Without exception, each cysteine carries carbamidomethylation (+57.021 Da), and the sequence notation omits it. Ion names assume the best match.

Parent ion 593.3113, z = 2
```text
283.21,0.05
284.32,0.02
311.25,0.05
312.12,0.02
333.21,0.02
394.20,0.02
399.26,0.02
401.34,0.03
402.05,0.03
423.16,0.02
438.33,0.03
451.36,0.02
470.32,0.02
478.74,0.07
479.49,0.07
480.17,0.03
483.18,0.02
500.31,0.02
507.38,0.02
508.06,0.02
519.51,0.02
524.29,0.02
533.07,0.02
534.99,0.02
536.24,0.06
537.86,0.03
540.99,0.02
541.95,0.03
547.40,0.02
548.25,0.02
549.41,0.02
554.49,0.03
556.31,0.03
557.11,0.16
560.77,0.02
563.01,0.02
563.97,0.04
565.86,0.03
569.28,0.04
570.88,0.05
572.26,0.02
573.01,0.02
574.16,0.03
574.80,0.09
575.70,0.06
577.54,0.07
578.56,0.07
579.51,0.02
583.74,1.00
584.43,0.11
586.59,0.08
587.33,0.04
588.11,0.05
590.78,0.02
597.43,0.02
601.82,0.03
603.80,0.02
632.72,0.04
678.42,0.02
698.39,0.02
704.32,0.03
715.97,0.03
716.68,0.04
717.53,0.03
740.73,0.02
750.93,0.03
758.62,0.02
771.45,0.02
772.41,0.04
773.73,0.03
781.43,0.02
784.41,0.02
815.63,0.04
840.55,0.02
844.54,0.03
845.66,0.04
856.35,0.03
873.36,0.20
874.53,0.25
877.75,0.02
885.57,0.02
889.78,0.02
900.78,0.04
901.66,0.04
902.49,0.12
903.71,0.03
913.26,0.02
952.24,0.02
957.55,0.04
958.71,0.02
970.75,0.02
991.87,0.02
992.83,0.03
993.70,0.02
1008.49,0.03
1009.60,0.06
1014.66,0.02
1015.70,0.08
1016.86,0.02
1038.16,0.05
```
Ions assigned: none made
Sequence: unidentified

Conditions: The sample: organism: Glycine max (soybean). Peptides were produced with trypsin as the protease. Acquisition was done on LTQ Orbitrap. Low-resolution MS/MS; allow 0.5 m/z on fragment masses.